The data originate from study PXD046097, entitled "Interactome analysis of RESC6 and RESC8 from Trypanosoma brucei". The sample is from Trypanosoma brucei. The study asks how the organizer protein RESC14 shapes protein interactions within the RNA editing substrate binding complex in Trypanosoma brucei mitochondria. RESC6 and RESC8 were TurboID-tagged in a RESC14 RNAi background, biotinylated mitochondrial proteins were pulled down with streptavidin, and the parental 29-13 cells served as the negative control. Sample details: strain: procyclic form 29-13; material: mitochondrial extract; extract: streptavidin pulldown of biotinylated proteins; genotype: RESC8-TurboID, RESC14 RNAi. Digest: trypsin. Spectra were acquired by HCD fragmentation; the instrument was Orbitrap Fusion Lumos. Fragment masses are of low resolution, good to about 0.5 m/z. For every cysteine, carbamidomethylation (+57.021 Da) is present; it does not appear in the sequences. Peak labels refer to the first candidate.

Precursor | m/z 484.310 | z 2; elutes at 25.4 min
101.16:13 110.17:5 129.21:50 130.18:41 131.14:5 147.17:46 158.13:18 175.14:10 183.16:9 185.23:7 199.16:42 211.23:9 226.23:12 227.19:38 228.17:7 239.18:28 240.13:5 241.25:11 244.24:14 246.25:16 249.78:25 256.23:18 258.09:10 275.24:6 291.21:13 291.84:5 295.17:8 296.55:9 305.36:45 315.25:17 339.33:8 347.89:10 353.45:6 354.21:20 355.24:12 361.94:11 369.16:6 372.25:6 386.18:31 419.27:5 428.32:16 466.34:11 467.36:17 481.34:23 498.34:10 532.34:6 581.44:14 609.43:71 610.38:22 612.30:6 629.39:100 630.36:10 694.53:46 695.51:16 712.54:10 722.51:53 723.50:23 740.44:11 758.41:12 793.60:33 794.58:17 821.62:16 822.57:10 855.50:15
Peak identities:
- 129.21: y1-H2O
- 147.17: y1
- 239.18: b2-NH3
- 244.24: y4++
- 246.25: y2
- 256.23: b2
- 305.36: b5++
- 361.94: b6++
- 481.34: b4
- 581.44: a5
- 609.43: b5
- 610.38: b5 13C
- 712.54: y6
- 722.51: b6
- 723.50: b6 13C
- 821.62: b7
- 822.57: b7 13C
Ranking:
1. VRPQQLVK, probability 85%
Modified residues: none
Molecular formula: C43H78N14O11
Backbone bonds with an ion: 5 of 7
Observed mass: 966.605 Da